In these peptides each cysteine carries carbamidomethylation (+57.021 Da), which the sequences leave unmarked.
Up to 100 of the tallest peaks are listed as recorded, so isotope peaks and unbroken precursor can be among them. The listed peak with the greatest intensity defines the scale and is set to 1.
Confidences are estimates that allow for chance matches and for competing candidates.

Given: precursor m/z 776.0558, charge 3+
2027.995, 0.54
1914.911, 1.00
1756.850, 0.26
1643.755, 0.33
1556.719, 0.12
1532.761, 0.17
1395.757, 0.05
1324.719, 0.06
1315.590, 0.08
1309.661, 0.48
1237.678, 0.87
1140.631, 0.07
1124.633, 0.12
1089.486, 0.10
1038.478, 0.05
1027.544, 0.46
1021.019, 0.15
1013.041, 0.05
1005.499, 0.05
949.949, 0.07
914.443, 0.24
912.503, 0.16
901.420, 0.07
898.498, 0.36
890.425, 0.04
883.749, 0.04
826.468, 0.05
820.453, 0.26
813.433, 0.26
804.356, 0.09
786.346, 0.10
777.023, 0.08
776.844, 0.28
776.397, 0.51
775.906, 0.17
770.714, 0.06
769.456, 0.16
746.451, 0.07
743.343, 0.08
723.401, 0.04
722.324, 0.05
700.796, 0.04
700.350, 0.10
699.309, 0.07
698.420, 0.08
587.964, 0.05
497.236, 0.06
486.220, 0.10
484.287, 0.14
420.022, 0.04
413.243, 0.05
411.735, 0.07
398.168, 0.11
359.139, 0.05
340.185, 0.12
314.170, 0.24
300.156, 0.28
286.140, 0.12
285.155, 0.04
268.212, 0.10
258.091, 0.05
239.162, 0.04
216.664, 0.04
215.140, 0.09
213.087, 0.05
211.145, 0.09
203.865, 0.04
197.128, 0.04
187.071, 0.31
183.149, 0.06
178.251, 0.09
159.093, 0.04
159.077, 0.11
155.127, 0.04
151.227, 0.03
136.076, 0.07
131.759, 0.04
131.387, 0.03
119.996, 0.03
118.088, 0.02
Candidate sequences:
1) GEVPCTVTSASPLEEATLSELK(+8) (99%)
Modified residues: a heavy SILAC label on K22
Calculated mass: 2325.1501 Da
Precursor error: -1.9 ppm
Cleavages seen: 14 of 21
Observed mass: 2325.146 Da
Stretches of unproven order: G1-E2, P4-V7, T8-S9, T17-L18, S19-E20
Interpreted peaks: 155.127 y1+; 268.212 y2+; 484.287 y4+; 698.420 y6+; 769.456 y7+; 898.498 y8+; 1027.544 y9+; 1140.631 y10+; 1237.678 y11+; 1324.719 y12+; 1395.757 y13+; 1021.019 y19++; 187.071 b2+; 286.140 b3+; 743.343 b7+; 1089.486 b11+; 159.077 a2+; 340.185 int(PLE); 359.139 int(PCT)

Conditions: The specimen is from Homo sapiens. The sample: strain: Jurkat T cells with heavy-labelled Raji B cells; material: PD-1-OST affinity-purified complexes from cell lysate; extract: Strep-Tactin affinity purification. Proteins were cut into peptides with trypsin. Instrument for these spectra: Orbitrap Fusion Lumos. The software merged each recognised isotope cluster into one peak at charge 1.